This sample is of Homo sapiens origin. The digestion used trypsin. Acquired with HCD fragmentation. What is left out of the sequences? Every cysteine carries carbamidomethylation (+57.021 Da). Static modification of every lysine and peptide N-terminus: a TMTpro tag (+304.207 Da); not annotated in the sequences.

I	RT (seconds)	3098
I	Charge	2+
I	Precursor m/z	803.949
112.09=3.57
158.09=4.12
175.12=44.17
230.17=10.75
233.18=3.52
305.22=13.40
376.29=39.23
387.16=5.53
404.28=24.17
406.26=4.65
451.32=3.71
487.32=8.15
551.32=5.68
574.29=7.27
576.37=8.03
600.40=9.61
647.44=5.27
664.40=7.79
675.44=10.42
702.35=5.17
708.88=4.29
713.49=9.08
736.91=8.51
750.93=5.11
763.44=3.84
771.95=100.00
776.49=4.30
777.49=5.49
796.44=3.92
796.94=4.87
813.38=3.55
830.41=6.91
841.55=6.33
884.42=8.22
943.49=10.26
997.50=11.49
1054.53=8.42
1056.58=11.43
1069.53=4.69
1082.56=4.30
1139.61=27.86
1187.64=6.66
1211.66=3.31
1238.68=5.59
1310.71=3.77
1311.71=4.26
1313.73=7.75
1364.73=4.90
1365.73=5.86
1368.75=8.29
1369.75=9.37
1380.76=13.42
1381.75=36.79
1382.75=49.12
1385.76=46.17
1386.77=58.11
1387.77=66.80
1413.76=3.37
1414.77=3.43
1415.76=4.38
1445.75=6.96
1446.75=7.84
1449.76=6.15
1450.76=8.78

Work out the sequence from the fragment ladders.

The precursor has m/z 803.949 and charge 2+, which gives a neutral mass of 1605.883 Da.

Starting from water plus a proton (19.018), the y series reads from the C-terminus:
y1 175.12: +156.10 = R
y(n) 574.29: +399.17 = an unread stretch
y(n) 702.35: +128.06 = Q
y(n) 830.41: +128.06 = Q
y(n) 943.49: +113.08 = L/I
y(n) 1056.58: +113.09 = L/I
MH+ exceeds the last y ion by 550.31, corresponding to tentatively M(+15.99) + V, after taking off the terminal +304.21, order unknown

b ions: N-terminus first, starting mass one proton (1.007):
b1 404.28: +403.27 = V with the terminal +304.21
b2 551.32: +147.04 = M(+15.99)
b3 664.40: +113.08 = L/I
b4 777.49: +113.09 = L/I

So far the sequence reads VM[+15.9949]LLQQ(399.17 Da)R, with masses in place of the unread parts. L is written for L/I.

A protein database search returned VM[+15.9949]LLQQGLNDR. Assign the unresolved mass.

GLND weighs 399.175, for the gap of 399.17.
Whole peptide: calculated 1605.883 Da, measured 1605.883.

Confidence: secure
Peak assignments:
175.12 → y1
574.29 → y5
702.35 → y6
830.41 → y7
943.49 → y8
1056.58 → y9
404.28 → b1
551.32 → b2
664.40 → b3
777.49 → b4
158.09 → y1-NH3
387.16 → y3-NH3
813.38 → y7-NH3
1139.61 → y10-CH4SO
487.32 → b2-CH4SO
600.40 → b3-CH4SO
713.49 → b4-CH4SO
841.55 → b5-CH4SO
1414.77 → b10-H2O
1415.76 → b10-NH3
376.29 → a1
771.95 → prec-CH4SO^2+
112.09 → immonium R-NH3
305.22 → whole tag